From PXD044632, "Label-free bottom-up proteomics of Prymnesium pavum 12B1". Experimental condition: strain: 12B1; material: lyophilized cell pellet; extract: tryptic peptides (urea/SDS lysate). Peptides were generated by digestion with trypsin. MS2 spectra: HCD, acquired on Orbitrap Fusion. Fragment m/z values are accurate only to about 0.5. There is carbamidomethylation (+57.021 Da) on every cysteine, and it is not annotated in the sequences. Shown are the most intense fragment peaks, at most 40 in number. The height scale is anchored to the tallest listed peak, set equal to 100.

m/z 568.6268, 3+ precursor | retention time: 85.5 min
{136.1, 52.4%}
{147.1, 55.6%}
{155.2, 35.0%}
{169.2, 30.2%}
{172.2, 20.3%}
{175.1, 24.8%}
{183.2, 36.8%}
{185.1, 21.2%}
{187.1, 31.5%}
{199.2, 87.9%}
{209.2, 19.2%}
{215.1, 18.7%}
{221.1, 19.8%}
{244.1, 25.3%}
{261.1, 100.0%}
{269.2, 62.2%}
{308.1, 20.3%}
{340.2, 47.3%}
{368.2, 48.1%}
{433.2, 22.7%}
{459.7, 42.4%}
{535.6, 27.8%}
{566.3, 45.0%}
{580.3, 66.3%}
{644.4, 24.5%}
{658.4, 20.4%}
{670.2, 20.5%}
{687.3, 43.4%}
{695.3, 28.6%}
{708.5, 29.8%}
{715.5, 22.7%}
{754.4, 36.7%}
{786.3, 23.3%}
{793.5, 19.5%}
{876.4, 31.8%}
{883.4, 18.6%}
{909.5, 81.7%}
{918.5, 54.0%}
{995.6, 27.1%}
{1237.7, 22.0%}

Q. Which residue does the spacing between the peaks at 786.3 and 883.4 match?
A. gap=97.1; residue=proline (P); residue mass=97.1

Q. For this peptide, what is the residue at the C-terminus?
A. K = lysine.

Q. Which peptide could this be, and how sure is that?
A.
1. VPGNVGFDPLKFGDNK (prob. 0.99)

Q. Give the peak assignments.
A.
ion	m/z
y2	261.1
y5	580.3
y1	147.1
y8	918.5
b4	368.2
y8(2+)	459.7
y14(2+)	754.4
a2	169.2
y6	708.5
y15(3+)	535.6
y2-NH3	244.1
b8	786.3
y4	433.2
y11	1237.7
b9	883.4

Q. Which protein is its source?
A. Light-harvesting complex protein (AB1Y20_000956, A0AB34K6U6), residues 153 to 168.

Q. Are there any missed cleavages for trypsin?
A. 1 missed: after K11.

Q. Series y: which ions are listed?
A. y1, y2, y4, y5, y6, y8, y11, y14 and y15.

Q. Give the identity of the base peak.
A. It is y2 at m/z 261.1: the last 2 residues (NK), charge 1+.